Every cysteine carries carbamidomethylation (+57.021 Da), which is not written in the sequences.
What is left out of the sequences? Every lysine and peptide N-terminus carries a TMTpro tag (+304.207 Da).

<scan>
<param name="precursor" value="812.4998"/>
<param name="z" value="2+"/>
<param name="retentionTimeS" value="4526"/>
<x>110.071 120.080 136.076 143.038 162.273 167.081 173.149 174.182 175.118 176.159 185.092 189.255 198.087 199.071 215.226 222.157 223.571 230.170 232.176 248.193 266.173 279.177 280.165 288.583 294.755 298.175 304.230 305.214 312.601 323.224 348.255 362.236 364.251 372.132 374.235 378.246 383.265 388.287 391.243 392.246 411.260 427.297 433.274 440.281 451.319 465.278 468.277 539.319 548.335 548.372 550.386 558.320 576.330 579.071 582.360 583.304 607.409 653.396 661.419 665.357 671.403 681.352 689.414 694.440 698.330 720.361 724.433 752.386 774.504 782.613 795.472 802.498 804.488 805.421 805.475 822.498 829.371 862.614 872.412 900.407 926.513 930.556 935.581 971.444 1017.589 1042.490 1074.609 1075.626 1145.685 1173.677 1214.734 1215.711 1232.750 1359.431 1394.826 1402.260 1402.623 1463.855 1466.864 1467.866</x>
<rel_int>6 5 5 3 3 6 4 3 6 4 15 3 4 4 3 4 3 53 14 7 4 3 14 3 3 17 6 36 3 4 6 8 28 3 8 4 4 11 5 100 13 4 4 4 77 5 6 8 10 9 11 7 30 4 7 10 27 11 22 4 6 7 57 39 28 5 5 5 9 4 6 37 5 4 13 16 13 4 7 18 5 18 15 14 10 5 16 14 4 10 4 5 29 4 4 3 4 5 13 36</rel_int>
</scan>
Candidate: SPSLLQSGVK, 99%
Elemental formula: C60[13C]14H128N14[15N]4O21; Error: -0.1 ppm; Intensity explained: 59%; Backbone bonds with an ion: 8 of 9; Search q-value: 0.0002; From protein: Myb-binding protein 1A (Mybbp1a, Q7TPV4); Location: 1323-1332; Organism: Mus musculus; Measured neutral mass: 1622.985 Da
Fragment assignments:
int PS-18	167.081
int PS	185.092
int PSL-18	280.165
int PSL	298.175
intact tag	305.214
a1	364.251
b1	392.246
int PSLL	411.260
y1	451.319
int PSLLQ	539.319
a3	548.335
y2	550.386
b3-18	558.320
b3	576.330
y3	607.409
a4	661.419
b4-18	671.403
b4	689.414
y4	694.440
a5	774.504
b5	802.498
y5-18	804.488
y5-17	805.475
y5	822.498
b6	930.556
y6	935.581
b7	1017.589
b8	1074.609
a9	1145.685
b9	1173.677
y9-18	1214.734
y9	1232.750

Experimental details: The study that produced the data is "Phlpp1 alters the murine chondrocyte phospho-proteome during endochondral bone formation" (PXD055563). Species: Mus musculus. Conditions of this sample: material: chondrocytes; extract: total protein (unenriched); fraction: 03. Peptides were generated by digestion with trypsin. MS instrument: Orbitrap Fusion Lumos.